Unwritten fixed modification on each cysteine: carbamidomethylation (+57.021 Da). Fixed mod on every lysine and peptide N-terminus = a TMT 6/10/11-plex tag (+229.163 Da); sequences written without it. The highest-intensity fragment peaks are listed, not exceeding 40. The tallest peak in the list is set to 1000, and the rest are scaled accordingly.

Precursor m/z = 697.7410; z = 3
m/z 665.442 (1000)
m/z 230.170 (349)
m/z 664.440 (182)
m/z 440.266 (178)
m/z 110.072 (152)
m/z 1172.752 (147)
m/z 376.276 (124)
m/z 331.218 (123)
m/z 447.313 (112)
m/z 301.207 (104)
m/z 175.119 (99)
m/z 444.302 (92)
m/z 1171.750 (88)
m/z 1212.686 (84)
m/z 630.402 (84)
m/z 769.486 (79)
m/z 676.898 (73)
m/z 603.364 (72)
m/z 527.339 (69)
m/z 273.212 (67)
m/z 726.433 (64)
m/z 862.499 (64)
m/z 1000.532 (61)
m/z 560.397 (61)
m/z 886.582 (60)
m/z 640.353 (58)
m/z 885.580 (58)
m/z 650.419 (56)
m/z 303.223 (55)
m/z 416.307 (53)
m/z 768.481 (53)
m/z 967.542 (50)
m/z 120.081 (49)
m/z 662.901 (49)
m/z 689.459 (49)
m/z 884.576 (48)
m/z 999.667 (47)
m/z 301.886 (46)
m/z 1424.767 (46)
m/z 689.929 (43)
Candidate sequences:
  APIRPDIVNFVHTNLR (99%)
Calculated monoisotopic mass: 2090.1952 Da | Backbone bonds with an ion: 8 of 15 | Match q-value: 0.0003 | Source protein: Large ribosomal subunit protein uL4 (Rpl4, Q9D8E6) | Organism: Mus musculus
Fragment ions:
* 110.07 = Imm-H
* 120.08 = Imm-F
* 175.12 = y1
* 230.17 = whole tag
* 273.21 = a1
* 301.21 = b1
* 440.27 = b6++
* 603.36 = b9++
* 640.35 = y5
* 650.42 = b4-NH3
* 676.90 = b10++
* 726.43 = b11++
* 862.50 = b6-NH3
* 1000.53 = y8
* 1212.69 = y10
* 1424.77 = y12

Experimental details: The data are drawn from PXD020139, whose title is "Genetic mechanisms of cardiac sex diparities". Sample origin: Mus musculus. Sample conditions: material: heart; mixed conditions: sexes and strains or genotypes in one TMT set; fraction: 3. Digest: trypsin. MS/MS on Q Exactive HF, fragmentation by HCD.